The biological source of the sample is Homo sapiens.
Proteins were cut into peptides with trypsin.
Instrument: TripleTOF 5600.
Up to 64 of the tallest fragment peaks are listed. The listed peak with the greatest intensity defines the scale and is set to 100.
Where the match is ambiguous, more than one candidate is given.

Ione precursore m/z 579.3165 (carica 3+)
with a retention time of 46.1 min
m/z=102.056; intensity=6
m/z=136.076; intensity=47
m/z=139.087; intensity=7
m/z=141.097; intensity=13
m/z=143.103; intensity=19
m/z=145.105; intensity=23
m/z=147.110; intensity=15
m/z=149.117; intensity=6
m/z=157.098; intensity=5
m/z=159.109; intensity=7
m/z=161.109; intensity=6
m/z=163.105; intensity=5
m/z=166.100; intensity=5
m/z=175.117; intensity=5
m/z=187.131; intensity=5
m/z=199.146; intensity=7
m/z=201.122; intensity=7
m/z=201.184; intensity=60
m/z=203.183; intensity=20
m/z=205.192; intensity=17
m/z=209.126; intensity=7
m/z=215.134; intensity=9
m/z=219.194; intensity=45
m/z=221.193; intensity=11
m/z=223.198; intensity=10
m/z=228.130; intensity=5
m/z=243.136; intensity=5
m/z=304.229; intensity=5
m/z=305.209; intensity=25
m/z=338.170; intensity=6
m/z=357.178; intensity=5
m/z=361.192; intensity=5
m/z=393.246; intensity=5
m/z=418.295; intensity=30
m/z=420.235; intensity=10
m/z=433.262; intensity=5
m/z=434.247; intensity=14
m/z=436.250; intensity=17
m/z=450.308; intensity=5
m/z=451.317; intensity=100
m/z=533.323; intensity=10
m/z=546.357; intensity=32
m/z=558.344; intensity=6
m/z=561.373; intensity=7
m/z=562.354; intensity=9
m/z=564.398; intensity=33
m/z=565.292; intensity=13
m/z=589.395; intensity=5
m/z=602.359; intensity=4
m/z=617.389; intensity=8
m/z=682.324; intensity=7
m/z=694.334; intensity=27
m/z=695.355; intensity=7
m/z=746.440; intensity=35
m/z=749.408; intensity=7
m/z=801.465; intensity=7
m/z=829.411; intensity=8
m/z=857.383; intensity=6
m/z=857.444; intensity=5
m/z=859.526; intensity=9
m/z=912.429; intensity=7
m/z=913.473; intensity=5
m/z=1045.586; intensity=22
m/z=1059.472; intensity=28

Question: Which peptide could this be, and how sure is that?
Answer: (itraq8)-MEEYSDLLK(itraq8)
Estimated probability: 0.99
Other contenders: none in contention

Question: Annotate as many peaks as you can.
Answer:
m/z 136.076: Imm-Y
m/z 305.209: intact tag
m/z 436.250: b1
m/z 451.317: y1
m/z 564.398: y2
m/z 565.292: b2
m/z 694.334: b3